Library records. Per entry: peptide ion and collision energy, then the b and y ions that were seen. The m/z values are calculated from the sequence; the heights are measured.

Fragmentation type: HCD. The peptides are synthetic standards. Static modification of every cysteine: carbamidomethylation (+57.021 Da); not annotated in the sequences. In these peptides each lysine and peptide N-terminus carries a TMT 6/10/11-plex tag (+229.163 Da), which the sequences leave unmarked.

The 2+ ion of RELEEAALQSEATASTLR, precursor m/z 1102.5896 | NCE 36
(175.119 88) = y1
(288.203 15) = y2
(386.271 40) = b1
(476.283 16) = y4
(515.314 14) = b2
(547.320 14) = y5
(635.354 37) = b9^2
(678.870 18) = b10^2
(719.405 71) = y7
(743.391 49) = b11^2
(757.441 48) = b4
(778.910 28) = b12^2
(829.433 32) = b13^2
(848.447 16) = y8
(864.952 20) = b14^2
(886.483 63) = b5
(908.468 25) = b15^2
(935.479 36) = y9
(957.520 20) = b6
(1015.534 35) = b17^2
(1028.557 27) = b7
(1063.538 31) = y10
(1141.641 36) = b8
(1176.622 28) = y11
(1247.659 49) = y12
(1269.700 35) = b9
(1318.696 100) = y13
(1447.739 86) = y14
(1485.775 53) = b11
(1556.812 18) = b12
(1576.781 31) = y15
(1657.859 14) = b13
(1689.865 24) = y16
(1818.908 40) = y17

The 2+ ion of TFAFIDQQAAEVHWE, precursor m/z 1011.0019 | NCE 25
(331.218 5) = b1
(334.140 6) = y2
(471.199 59) = y3
(478.286 4) = b2
(549.323 7) = b3
(570.267 16) = y4
(696.392 6) = b4
(699.310 6) = y5
(770.347 5) = y6
(809.476 11) = b5
(841.384 3) = y7
(844.436 100) = b13^2
(924.503 21) = b6
(937.475 48) = b14^2
(969.442 2) = y8
(1052.561 4) = b7
(1097.501 7) = y9
(1180.620 6) = b8
(1212.528 3) = y10
(1251.657 5) = b9
(1322.694 4) = b10
(1325.612 1) = y11
(1451.737 8) = b11
(1472.680 2) = y12
(1550.805 13) = b12

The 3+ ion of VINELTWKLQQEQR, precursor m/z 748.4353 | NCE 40
(175.119 60) = y1
(303.178 77) = y2
(329.239 100) = b1
(432.220 10) = y3
(442.323 43) = b2
(556.366 41) = b3
(560.279 17) = y4
(579.843 7) = y7^2
(672.883 14) = y8^2
(685.408 79) = b4
(688.337 22) = y5
(721.942 45) = b8^2
(723.407 11) = y9^2
(778.484 11) = b9^2
(779.949 13) = y10^2
(798.492 34) = b5
(801.421 40) = y6
(842.514 17) = b10^2
(844.470 9) = y11^2
(899.540 32) = b6
(901.492 17) = y12^2
(906.543 6) = b11^2
(958.034 33) = y13^2
(971.064 7) = b12^2
(1035.093 17) = b13^2
(1085.619 8) = b7
(1158.679 20) = y7
(1344.759 18) = y8
(1445.806 17) = y9
(1558.890 6) = y10
(1687.933 4) = y11
(1801.976 3) = y12
(1915.060 3) = y13